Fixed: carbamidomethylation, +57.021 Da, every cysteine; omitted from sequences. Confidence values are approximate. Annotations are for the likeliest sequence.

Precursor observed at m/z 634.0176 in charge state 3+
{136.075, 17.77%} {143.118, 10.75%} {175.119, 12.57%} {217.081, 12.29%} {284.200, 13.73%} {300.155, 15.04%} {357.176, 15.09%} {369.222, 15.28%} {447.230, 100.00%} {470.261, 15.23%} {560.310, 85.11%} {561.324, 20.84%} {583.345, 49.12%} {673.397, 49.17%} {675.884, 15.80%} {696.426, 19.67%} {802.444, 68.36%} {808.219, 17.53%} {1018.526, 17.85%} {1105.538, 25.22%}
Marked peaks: 447.230 is y(4) | 560.310 is y(5) | 802.444 is y(7) | 673.397 is y(6) | 583.345 is b(6) | 1105.538 is y(10) | 696.426 is b(7) | 1018.526 is y(9) | 470.261 is internal-ELLN | 300.155 is internal-IDA | 284.200 is b(3) | 175.119 is y(1) | 217.081 is internal-SE | 143.118 is a(2)
Ranked matches:
#1 LGLIDAIVSSEELLNASR - near certain, 99%
Intensity explained: 83% | Backbone bonds with an ion: 10 of 17 | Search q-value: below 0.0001 | Protein's organism: Glycine max | Neutral mass: 1899.031 Da | Order not shown by the fragments: L1-L3, I4-A6, S10-E11, N15-S17

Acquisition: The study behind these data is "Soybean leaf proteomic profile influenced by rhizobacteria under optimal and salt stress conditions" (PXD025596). The origin of the sample is Glycine max. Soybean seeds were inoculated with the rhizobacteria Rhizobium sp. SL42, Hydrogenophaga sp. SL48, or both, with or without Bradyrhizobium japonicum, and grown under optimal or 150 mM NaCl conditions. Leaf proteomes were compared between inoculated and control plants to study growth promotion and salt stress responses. Leaf protein extracted with a plant total protein kit after methanol/acetone washes, tryptic digestion, shotgun LC-MS/MS on Orbitrap, Mascot search against soybean RefSeq. Sample conditions: material: leaf; setting: growth chamber, vermiculite; time: 28 days after planting. The digestion used trypsin. Mass spectrometer: Q Exactive HF.